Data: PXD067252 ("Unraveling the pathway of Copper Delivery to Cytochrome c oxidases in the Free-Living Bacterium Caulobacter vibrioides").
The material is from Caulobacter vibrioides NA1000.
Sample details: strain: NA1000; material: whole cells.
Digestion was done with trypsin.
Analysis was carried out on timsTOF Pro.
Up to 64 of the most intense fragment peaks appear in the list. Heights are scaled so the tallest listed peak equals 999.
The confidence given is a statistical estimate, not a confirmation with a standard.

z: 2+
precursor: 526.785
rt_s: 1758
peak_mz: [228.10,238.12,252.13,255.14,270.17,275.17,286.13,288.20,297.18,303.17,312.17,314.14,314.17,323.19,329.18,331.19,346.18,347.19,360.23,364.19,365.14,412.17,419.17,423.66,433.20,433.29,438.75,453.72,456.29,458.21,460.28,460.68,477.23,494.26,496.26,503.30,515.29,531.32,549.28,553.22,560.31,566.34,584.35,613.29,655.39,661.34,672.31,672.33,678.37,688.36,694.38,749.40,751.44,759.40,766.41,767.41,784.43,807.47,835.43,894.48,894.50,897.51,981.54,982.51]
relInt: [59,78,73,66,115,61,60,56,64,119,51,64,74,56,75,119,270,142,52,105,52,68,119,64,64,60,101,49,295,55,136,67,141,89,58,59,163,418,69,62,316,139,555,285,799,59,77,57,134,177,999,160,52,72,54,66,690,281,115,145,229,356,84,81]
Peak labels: 347.19 -> y3 +EAK, 460.28 -> y4 +L, 531.32 -> y5 +A, 694.38 -> y6 +Y, 807.47 -> y7 +L, 894.50 -> y8 +S, 981.54 -> y9 +S, 835.43 -> b8, 329.18 -> y3-H2O, 438.75 -> y8-H2O++, 228.10 -> b3-H2O, 688.36 -> b7-H2O
ID: ASSLYALEAK
Confidence: 99%
Elemental formula: C47H77N11O16
Calculated monoisotopic mass: 1051.5550 Da
Explained intensity: 28%
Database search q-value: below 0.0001
Protein's organism: Caulobacter vibrioides
Neutral mass: 1051.555 Da
Order not shown by the fragments: A9-K10